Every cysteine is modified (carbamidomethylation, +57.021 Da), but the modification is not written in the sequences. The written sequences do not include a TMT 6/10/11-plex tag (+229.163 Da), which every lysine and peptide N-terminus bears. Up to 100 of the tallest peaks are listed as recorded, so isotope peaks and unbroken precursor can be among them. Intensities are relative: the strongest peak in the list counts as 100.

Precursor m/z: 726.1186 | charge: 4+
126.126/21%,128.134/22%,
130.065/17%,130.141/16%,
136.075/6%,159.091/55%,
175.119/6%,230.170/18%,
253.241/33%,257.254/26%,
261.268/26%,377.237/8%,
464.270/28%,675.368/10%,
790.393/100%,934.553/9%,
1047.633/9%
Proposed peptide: FSPNDWANSNQSNYLVSDKTR, highly likely
Modifications: only the fixed ones
Molecular formula: C121[13C]8H195N33[15N]2O41
Theoretical neutral mass: 2900.4459 Da
Precursor error: -0.2 ppm
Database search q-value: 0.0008
Observed mass: 2900.445 Da
Stretches of unproven order: P3-N4, W6-Y14, V16-T20
Identified fragments: 126.126 tag reporter | 128.134 tag reporter | 130.141 tag reporter | 136.075 imm Y | 159.091 imm W | 175.119 y(1) | 230.170 intact tag | 377.237 b(1) | 464.270 b(2) | 675.368 b(4) | 790.393 b(5) | 934.553 y(6) | 1047.633 y(7)

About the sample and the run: Taxonomy: Mytilus galloprovincialis. The digestion used trypsin. What were the spectra measured on? LTQ Orbitrap Elite.